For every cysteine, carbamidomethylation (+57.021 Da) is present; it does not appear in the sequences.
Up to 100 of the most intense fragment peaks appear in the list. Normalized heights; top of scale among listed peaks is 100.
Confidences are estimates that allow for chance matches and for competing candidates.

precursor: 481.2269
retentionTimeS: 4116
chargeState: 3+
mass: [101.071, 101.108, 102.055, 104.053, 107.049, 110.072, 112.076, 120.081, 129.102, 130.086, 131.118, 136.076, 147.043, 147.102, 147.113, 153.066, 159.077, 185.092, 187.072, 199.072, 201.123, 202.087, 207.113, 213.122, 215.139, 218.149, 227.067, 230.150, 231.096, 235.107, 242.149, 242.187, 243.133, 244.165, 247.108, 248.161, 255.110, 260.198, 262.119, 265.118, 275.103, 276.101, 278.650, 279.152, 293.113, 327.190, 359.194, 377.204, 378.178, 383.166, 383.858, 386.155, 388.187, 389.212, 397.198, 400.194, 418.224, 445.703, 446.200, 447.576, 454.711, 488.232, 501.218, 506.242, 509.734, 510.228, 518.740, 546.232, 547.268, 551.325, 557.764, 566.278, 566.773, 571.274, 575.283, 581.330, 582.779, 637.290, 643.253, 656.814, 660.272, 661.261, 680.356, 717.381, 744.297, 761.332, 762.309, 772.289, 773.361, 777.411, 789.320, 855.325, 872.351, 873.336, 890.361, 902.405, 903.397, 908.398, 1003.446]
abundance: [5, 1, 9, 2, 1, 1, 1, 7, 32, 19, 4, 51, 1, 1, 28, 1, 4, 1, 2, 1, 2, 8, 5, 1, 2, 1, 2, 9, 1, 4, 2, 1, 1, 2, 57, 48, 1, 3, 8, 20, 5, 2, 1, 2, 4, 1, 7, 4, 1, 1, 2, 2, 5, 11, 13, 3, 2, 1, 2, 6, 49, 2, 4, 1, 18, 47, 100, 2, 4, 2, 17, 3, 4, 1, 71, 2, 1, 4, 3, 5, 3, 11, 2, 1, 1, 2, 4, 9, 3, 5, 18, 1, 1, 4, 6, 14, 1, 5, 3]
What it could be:
#1 EYLQDRMEETK 0.99
Chemical formula: C60H96N16O23S | Monoisotopic mass: 1440.6555 Da | Matched intensity: 67% | Observed mass: 1440.659 Da | Order not fixed by the main ion series: none
Annotated peaks:
ion	m/z
y1	147.113
y2	248.161
y3	377.204
y4	506.242
y5	637.290
y6++	397.198
y7++	454.711
y8++	518.740
y9++	575.283
y9+++	383.858
y10++	656.814
b2	293.113
y1-H2O	129.102
y1-NH3	130.086
y2-H2O	230.150
y3-H2O	359.194
y4-H2O	488.232
y7-H2O++	445.703
y7-NH3++	446.200
y8-H2O++	509.734
y8-NH3++	510.228
y9-H2O++	566.278
y9-NH3++	566.773
b2-H2O	275.103
b3-H2O	388.187
a1	102.055
a2	265.118
int(ET)	231.096
int(LQ)	242.149
int(QDR)	400.194
int(RMEE)	546.232
Imm-Q	101.071
Imm-K	101.108
Imm-M	104.053
Imm-Y	136.076

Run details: Taxonomy: Homo sapiens. Recorded for this sample: material: colorectal tissue, microdissected cells (FFPE); clinical group: cancer. Peptides were produced with trypsin as the protease. The peptide ions were fragmented by HCD.